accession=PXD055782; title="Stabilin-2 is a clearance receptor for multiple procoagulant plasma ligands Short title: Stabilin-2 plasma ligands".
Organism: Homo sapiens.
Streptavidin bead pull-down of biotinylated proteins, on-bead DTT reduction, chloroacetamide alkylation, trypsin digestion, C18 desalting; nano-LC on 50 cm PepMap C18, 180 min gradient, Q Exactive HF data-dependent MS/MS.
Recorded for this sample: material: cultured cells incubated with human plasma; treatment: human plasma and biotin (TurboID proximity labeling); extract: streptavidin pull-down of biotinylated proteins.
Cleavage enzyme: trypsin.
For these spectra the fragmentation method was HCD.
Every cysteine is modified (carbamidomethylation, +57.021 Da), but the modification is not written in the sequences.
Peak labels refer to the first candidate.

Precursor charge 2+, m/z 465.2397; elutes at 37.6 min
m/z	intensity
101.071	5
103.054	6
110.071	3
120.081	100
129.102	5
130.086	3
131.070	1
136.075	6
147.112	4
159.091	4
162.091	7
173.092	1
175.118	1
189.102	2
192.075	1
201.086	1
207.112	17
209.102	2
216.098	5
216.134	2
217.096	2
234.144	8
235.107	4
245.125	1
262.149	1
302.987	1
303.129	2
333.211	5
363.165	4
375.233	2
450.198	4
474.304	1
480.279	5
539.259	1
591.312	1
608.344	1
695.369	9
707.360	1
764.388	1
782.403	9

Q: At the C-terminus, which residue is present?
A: K, that is, lysine.

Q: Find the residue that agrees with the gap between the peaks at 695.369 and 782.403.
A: Delta = 87.034; match: serine (S) (residue mass 87.032).

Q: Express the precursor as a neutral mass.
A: M = (m/z − 1.00728) × 2 = 928.465 Da.

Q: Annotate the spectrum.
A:
y_1 +K: 147.11
y_2 +S: 234.14
y_3 +V: 333.21
y_4 +F: 480.28
y_5 +Q: 608.34
y_6 +S: 695.37
y_7 +S: 782.40
b_2 +FS: 235.11
b_4 +SQ: 450.20
y_1-H2O: 129.10
y_1-NH3: 130.09
y_2-H2O: 216.13
y_5-NH3: 591.31
y_7-H2O: 764.39
b_2-H2O: 217.10
a_2: 207.11
internal SQ: 216.10
internal SSQ: 303.13
internal SQF: 363.17
Imm-Q: 101.07
Imm-F: 120.08

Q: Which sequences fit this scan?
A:
  FSSQFVSK (prob. 0.99)